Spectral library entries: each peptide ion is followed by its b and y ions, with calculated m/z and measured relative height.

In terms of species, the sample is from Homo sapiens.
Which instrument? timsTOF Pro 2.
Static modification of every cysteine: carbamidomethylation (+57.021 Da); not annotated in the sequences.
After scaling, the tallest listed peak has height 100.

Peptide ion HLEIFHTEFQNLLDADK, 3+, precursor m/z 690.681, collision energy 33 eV
251.150 / 91 [b(2)]; 262.140 / 36 [y(2)]; 333.177 / 40 [y(3)]; 380.193 / 18 [b(3)]; 389.206 / 84 [b(6)^2+]; 439.730 / 100 [b(7)^2+]
448.204 / 41 [y(4)]; 458.740 / 29 [y(8)^2+]; 493.277 / 19 [b(4)]; 504.251 / 38 [b(8)^2+]; 532.275 / 29 [y(9)^2+]; 561.288 / 46 [y(5)]
577.785 / 47 [b(9)^2+]; 640.345 / 69 [b(5)]; 641.814 / 32 [b(10)^2+]; 674.372 / 24 [y(6)]; 698.836 / 39 [b(11)^2+]; 715.849 / 37 [y(12)^2+]
755.378 / 44 [b(12)^2+]; 777.404 / 24 [b(6)]; 788.415 / 8 [y(7)]; 789.383 / 64 [y(13)^2+]; 869.433 / 18 [b(14)^2+]; 878.452 / 31 [b(7)]
904.952 / 18 [b(15)^2+]; 910.447 / 32 [y(15)^2+]; 916.473 / 7 [y(8)]; 962.465 / 27 [b(16)^2+]; 966.989 / 29 [y(16)^2+]; 1063.542 / 7 [y(9)]
1154.563 / 7 [b(9)]; 1192.584 / 30 [y(10)]; 1293.632 / 7 [y(11)]

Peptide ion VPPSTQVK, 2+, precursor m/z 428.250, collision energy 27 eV
374.240 / 8 [y(3)]; 475.287 / 26 [y(4)]; 562.320 / 37 [y(5)]; 610.320 / 16 [b(6)]; 659.372 / 100 [y(6)]; 756.425 / 17 [y(7)]

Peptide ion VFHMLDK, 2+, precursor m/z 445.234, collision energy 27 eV
262.140 / 37 [y(2)]; 375.224 / 100 [y(3)]; 384.203 / 53 [b(3)]; 506.264 / 13 [y(4)]; 628.328 / 13 [b(5)]; 643.323 / 53 [y(5)]
790.392 / 28 [y(6)]

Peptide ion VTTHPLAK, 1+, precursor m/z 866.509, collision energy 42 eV
331.234 / 71 [y(3)]; 428.287 / 54 [y(4)]; 439.230 / 20 [b(4)]; 536.283 / 33 [b(5)]; 649.367 / 100 [b(6)]; 720.404 / 37 [b(7)]

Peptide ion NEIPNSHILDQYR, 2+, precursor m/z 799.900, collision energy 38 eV
244.093 / 56 [b(2)]; 357.177 / 100 [b(3)]; 454.230 / 22 [b(4)]; 466.241 / 10 [y(3)]; 581.268 / 59 [y(4)]; 655.305 / 22 [b(6)]
694.352 / 65 [y(5)]; 792.363 / 30 [b(7)]; 807.436 / 36 [y(6)]; 905.448 / 50 [b(8)]; 944.495 / 22 [y(7)]; 1018.532 / 9 [b(9)]
1242.623 / 32 [y(10)]

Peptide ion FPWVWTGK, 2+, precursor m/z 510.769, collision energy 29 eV
431.208 / 75 [b(3)]; 491.261 / 40 [y(4)]; 530.276 / 65 [b(4)]; 590.330 / 100 [y(5)]; 716.355 / 15 [b(5)]; 776.409 / 53 [y(6)]
873.462 / 15 [y(7)]

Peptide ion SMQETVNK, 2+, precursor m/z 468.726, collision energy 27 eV
261.156 / 35 [y(2)]; 347.138 / 19 [b(3)]; 360.224 / 37 [y(3)]; 461.272 / 24 [y(4)]; 577.229 / 17 [b(5)]; 590.314 / 30 [y(5)]
718.373 / 100 [y(6)]

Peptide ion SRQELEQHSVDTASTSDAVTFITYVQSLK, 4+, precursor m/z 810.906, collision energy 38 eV
260.197 / 27 [y(2)]; 307.666 / 22 [b(5)^2+]; 347.229 / 27 [y(3)]; 372.188 / 12 [b(6)^2+]; 419.737 / 10 [y(7)^2+]; 475.287 / 22 [y(4)]
476.279 / 25 [y(8)^2+]; 501.242 / 12 [b(4)]; 504.746 / 22 [b(8)^2+]; 548.263 / 19 [b(9)^2+]; 549.813 / 19 [y(9)^2+]; 574.356 / 43 [y(5)]
597.797 / 20 [b(10)^2+]; 600.337 / 24 [y(10)^2+]; 614.326 / 27 [b(5)]; 649.871 / 29 [y(11)^2+]; 655.310 / 21 [b(11)^2+]; 705.834 / 38 [b(12)^2+]
737.419 / 77 [y(6)]; 741.353 / 22 [b(13)^2+]; 743.368 / 10 [b(6)]; 784.869 / 52 [b(14)^2+]; 835.392 / 10 [b(15)^2+]; 838.467 / 100 [y(7)]
871.427 / 19 [b(7)]; 878.908 / 11 [b(16)^2+]; 936.422 / 56 [b(17)^2+]; 951.551 / 60 [y(8)]; 971.940 / 60 [b(18)^2+]; 1008.486 / 16 [b(8)]
1021.475 / 20 [b(19)^2+]; 1071.999 / 22 [b(20)^2+]; 1098.619 / 24 [y(9)]; 1194.586 / 4 [b(10)]; 1199.667 / 16 [y(10)]

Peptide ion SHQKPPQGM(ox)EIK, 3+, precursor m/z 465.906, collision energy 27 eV
225.098 / 71 [b(2)]; 338.182 / 15 [b(6)^2+]; 353.157 / 100 [b(3)]; 402.212 / 65 [b(7)^2+]; 409.707 / 80 [y(7)^2+]; 458.234 / 73 [y(8)^2+]
481.252 / 73 [b(4)]; 504.240 / 82 [b(9)^2+]; 578.305 / 36 [b(5)]; 586.311 / 92 [y(10)^2+]; 593.296 / 68 [y(5)]; 625.303 / 53 [b(11)^2+]
803.416 / 59 [b(7)]; 818.408 / 35 [y(7)]; 915.460 / 15 [y(8)]

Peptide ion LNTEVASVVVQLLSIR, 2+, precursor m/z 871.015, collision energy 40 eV
329.182 / 39 [b(3)]; 375.235 / 100 [y(3)]; 557.293 / 61 [b(5)]; 628.330 / 30 [b(6)]; 927.599 / 36 [y(8)]

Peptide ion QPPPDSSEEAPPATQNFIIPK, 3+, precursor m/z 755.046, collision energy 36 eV
244.166 / 50 [y(2)]; 357.250 / 20 [y(3)]; 480.779 / 21 [y(8)^2+]; 535.251 / 15 [b(5)]; 564.824 / 17 [y(10)^2+]; 613.351 / 100 [y(11)^2+]
617.402 / 10 [y(5)]; 622.283 / 4 [b(6)]; 648.869 / 18 [y(12)^2+]; 709.315 / 12 [b(7)]; 731.445 / 12 [y(6)]; 838.358 / 19 [b(8)]
859.504 / 17 [y(7)]; 960.551 / 10 [y(8)]; 967.400 / 18 [b(9)]; 1038.438 / 19 [b(10)]; 1128.641 / 8 [y(10)]; 1225.694 / 14 [y(11)]

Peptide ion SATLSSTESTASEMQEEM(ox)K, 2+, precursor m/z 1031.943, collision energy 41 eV
294.148 / 76 [y(2)]; 373.208 / 58 [b(4)]; 423.191 / 15 [y(3)]; 460.240 / 49 [b(5)]; 547.272 / 51 [b(6)]; 552.233 / 100 [y(4)]
648.320 / 47 [b(7)]; 680.292 / 81 [y(5)]; 777.362 / 46 [b(8)]; 811.332 / 31 [y(6)]; 864.395 / 58 [b(9)]; 940.375 / 15 [y(7)]
1027.407 / 35 [y(8)]; 1123.511 / 55 [b(12)]; 1252.554 / 15 [b(13)]